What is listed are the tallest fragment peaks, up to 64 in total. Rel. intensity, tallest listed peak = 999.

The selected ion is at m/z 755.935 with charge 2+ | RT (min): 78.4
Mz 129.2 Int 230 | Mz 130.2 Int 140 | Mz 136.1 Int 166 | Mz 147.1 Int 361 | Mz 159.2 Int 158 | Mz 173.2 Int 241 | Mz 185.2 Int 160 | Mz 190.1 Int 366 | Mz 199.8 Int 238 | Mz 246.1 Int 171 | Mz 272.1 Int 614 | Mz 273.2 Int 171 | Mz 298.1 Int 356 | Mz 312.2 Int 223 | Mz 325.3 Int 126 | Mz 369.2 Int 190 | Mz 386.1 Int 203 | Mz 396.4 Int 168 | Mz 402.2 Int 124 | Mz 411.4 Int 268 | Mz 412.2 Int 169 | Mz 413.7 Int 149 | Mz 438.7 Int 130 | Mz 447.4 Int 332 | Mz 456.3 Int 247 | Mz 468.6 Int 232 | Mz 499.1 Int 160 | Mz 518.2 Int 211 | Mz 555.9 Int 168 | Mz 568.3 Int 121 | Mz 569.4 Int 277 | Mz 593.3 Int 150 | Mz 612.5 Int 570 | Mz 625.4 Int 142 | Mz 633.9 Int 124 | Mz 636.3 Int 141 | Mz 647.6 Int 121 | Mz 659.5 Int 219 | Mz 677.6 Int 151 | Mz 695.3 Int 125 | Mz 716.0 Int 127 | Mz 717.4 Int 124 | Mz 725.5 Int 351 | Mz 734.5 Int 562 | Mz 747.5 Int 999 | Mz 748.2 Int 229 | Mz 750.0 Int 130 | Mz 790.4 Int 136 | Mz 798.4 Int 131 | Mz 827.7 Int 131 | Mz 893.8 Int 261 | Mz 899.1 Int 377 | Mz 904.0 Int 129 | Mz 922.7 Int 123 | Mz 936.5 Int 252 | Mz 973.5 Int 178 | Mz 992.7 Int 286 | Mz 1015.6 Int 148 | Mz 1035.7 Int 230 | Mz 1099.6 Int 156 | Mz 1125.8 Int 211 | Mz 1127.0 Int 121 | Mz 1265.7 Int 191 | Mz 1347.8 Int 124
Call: (+43.01)-RADLIPNLVETVK
Est. probability: 75%
Neutral mass: 1509.855 Da
What each peak is:
147.1	y1
246.1	y2
899.1	y8
1125.8	y10
386.1	b3
499.1	b4
612.5	b5
936.5	b8
1035.7	b9
1265.7	b11
129.2	y1-18
369.2	b3-17
1347.8	b12-17
1127.0	y10 M+1

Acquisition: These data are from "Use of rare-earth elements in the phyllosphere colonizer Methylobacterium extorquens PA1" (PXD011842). Organism: Methylorubrum extorquens PA1. The sample: strain: PA1; material: bacterial cells. Enzyme: trypsin. Setup: Orbitrap Fusion, HCD. Fragment masses are of low resolution, good to about 0.5 m/z.